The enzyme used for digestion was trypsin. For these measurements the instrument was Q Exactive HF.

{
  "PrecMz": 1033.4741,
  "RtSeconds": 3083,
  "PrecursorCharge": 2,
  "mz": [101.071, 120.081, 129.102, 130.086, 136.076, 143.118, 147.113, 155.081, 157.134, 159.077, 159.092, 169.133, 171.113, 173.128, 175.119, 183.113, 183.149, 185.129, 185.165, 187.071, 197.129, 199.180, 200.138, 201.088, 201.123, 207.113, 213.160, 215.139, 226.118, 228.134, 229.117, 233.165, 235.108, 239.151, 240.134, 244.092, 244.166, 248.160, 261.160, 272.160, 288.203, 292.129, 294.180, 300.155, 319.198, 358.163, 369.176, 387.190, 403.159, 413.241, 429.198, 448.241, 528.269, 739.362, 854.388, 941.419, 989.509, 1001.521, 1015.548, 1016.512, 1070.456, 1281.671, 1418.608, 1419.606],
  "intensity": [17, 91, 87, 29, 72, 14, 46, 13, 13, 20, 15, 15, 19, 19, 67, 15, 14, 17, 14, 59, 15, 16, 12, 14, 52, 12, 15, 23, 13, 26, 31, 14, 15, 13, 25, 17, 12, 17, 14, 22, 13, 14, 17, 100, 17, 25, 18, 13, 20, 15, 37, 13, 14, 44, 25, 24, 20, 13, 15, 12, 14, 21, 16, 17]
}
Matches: {"DALLSFGYQESN[Deamidated]GSFEATK via the M+1 peak": "90%"}
Molecular formula: C91H133N21O34
Calculated monoisotopic mass: 2063.9324 Da
Residues the ladder does not order: D1-A2, S5-F6, G7-Q9, G13-F15
Annotation:
mz,ion
101.071,imm Q
120.081,imm F
129.102,y1-H2O
130.086,y1-NH3
136.076,imm Y
147.113,y1
159.077,a2
187.071,b2
248.160,y2
272.160,a3
292.129,int SFG
300.155,b3
319.198,y3
413.241,b4
448.241,y4
739.362,y7
854.388,y8
941.419,y9
1070.456,y10
1418.608,y13
1419.606,y13 13C